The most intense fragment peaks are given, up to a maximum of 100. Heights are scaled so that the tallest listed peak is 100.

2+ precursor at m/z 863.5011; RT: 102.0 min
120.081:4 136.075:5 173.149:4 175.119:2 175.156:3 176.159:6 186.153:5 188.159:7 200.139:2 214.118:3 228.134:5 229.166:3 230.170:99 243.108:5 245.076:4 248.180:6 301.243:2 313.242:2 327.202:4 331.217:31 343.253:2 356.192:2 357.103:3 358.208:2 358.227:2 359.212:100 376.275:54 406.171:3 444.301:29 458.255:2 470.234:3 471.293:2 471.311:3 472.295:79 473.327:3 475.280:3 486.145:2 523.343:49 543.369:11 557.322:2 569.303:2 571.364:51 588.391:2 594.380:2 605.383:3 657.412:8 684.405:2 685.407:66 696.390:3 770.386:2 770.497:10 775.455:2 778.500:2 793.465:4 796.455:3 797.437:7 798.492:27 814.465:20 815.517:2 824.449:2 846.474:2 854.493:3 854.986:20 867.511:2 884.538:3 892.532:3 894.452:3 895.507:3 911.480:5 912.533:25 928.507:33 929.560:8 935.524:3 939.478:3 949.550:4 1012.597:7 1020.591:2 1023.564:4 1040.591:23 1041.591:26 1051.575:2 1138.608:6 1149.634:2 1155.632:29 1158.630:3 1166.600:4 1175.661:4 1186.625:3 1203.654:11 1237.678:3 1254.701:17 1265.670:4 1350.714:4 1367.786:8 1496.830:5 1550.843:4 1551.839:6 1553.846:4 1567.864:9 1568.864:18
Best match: [+229.1629]-EIVNLNQYFK[+229.1629], 99%
PTMs: a TMT 6/10/11-plex tag on the N-terminus and a TMT 6/10/11-plex tag on K10; Calculated monoisotopic mass: 1724.9867 Da; Precursor error: +0.5 ppm; Share of listed intensity explained: 83%; Bond coverage: 9 of 9; Measured neutral mass: 1724.988 Da
Explained peaks:
| m/z | ion |
|---|---|
| 120.081 | imm(F) |
| 136.075 | imm(Y) |
| 200.139 | NL-CO internal |
| 214.118 | VN internal |
| 228.134 | NL internal |
| 230.170 | whole tag |
| 243.108 | NQ internal |
| 327.202 | IVN internal |
| 331.217 | a1 |
| 356.192 | LNQ internal |
| 359.212 | b1 |
| 376.275 | y1 |
| 406.171 | NQY internal |
| 444.301 | a2 |
| 470.234 | NLNQ internal |
| 472.295 | b2 |
| 523.343 | y2 |
| 543.369 | a3 |
| 571.364 | b3 |
| 657.412 | a4 |
| 685.407 | b4 |
| 770.497 | a5 |
| 796.455 | y4-H2O |
| 797.437 | y4-NH3 |
| 798.492 | b5 |
| 814.465 | y4 |
| 854.493 | parent-H2O 2+ |
| 854.986 | parent-NH3 2+ |
| 884.538 | a6 |
| 895.507 | b6-NH3 |
| 911.480 | y5-NH3 |
| 912.533 | b6 |
| 928.507 | y5 |
| 1012.597 | a7 |
| 1023.564 | b7-NH3 |
| 1040.591 | b7 |
| 1041.591 | y6 |
| 1138.608 | y7-NH3 |
| 1155.632 | y7 |
| 1175.661 | a8 |
| 1186.625 | b8-NH3 |
| 1203.654 | b8 |
| 1237.678 | y8-NH3 |
| 1254.701 | y8 |
| 1350.714 | b9 |
| 1367.786 | y9 |

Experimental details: The origin of the sample is Drosophila melanogaster. Conditions of this sample: run type: fraction series; strain: w1118; material: thorax (skeletal muscle), male; mixed conditions: age 1 week and 8 weeks; fraction: 3. Protein digestion was performed with trypsin. The instrument in this experiment was Orbitrap Fusion; ions were fragmented by HCD.